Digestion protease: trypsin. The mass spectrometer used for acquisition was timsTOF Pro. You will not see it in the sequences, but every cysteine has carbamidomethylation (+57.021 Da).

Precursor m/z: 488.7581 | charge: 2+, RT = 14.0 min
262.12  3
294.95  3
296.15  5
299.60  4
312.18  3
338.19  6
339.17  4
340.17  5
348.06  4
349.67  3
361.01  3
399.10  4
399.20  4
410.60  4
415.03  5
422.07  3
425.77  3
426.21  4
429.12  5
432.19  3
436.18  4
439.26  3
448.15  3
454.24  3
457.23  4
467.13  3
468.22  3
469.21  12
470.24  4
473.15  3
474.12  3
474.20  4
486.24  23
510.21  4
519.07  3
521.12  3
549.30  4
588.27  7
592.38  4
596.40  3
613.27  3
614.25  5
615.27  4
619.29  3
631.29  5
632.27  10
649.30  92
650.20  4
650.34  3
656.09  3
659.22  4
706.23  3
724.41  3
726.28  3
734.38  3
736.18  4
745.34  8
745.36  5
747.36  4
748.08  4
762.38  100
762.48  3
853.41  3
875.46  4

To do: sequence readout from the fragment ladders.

Precursor (2+) at m/z 488.7581: neutral mass 975.502 Da.

The y ions, taken from the C-terminus, build up from water plus a proton (19.018):
y2 312.18: +293.16 = maybe H + R; order not shown
y4 486.24: +174.06 = perhaps S + S
y5 649.30: +163.06 = Y
y6 762.38: +113.08 = L/I
y7 875.46: +113.08 = L/I
From the last y ion to the intact peptide (MH+): 101.05 = T

Partial sequence: TLLY[gap 174.06][gap 293.16]. Any L could be I.

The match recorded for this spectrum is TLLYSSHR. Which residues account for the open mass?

- SS: calculated 174.064, observed 174.06
- HR: calculated 293.160, observed 293.16
Total: 975.514 Da calculated, 975.502 Da from the precursor.

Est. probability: 99%
Identified fragments: 312.18: y2, 469.21: y4-NH3, 486.24: y4, 631.29: y5-H2O, 632.27: y5-NH3, 649.30: y5, 745.36: y6-NH3, 762.38: y6, 875.46: y7